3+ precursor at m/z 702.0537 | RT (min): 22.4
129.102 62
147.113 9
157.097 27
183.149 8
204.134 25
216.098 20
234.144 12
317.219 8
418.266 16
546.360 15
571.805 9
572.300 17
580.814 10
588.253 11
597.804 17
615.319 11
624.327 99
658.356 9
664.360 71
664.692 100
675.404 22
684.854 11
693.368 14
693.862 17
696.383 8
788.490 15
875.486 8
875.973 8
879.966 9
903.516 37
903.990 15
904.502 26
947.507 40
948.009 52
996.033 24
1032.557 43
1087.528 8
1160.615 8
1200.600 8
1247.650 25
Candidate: IPSGPIQDKWSKYKLESK - 0.90
Calculated monoisotopic mass: 2103.1364 Da | Precursor mass error: +1.3 ppm | Backbone bonds with an ion: 6 of 17 | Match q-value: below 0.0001 | Species: Akkermansia muciniphila | Precursor neutral mass: 2103.139 Da | Stretches of unproven order: P5-E16
Peak assignments: y1 at 147.11; y2 at 234.14; y14++ at 875.49; y15++ at 903.99; y16++ at 947.51; y17++ at 996.03; y17+++ at 664.36; y1-H2O at 129.10; a2 at 183.15; prec-NH3+++ at 696.38; y17+++ M+1 at 664.69; y16++ M+1 at 948.01
Apparently also in the isolation window: GVSQEDIEKTLGK, charge 2, m/z 702.37; its peaks: b2 at 157.10; y2 at 204.13; y3 at 317.22; y4 at 418.27; y5 at 546.36; y6 at 675.40; y7 at 788.49; y8 at 903.52; y9 at 1032.56; b10 at 1087.53; y10 at 1160.62; y11 at 1247.65

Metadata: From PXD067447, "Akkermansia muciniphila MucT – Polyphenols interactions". The sample was taken from Akkermansia muciniphila ATCC BAA-835. Recorded for this sample: strain: MucT (ATCC BAA-835); material: cells; medium: basal medium; treatment: vehicle control; time: 12 h. Digest: trypsin. Instrument and fragmentation method: Orbitrap Exploris 480, HCD.